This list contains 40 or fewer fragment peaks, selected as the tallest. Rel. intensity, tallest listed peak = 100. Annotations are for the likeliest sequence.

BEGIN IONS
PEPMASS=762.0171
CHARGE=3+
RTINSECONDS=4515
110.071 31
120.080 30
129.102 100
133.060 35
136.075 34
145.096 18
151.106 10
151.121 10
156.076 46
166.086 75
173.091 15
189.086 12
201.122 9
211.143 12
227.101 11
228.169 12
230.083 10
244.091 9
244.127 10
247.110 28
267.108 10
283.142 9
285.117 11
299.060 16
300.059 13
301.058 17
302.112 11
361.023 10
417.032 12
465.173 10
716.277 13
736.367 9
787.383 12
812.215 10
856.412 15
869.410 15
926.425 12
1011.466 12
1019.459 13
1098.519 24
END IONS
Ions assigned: 156.076 -> y1 | 285.117 -> y2 | 1011.466 -> y9 | 1098.519 -> y10 | 787.383 -> y14²⁺ | 926.425 -> y16²⁺ | 1019.459 -> y17²⁺ | 247.110 -> b2 | 267.108 -> y2-H2O | 465.173 -> internal-WDY | 110.071 -> immonium H | 120.080 -> immonium F | 136.075 -> immonium Y
Call: VM[+15.9949]WDYFSQLSNNAKEAVEH, 90%
Chemical formula: C101H146N26O33S
Calculated mass: 2283.0266 Da
Error: +1.2 ppm
Backbone bonds with an ion: 7 of 18
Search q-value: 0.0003
Protein match: Apolipoprotein A-IV (APOA4, P06727)
Location: 30-48
Taxon: Homo sapiens
Neutral mass: 2283.029 Da

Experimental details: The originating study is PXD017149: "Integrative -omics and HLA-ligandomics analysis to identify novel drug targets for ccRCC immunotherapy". Source species: Homo sapiens. Peptides analyzed as is, no protease digest. Fragment spectra were generated by HCD and measured on LTQ Orbitrap.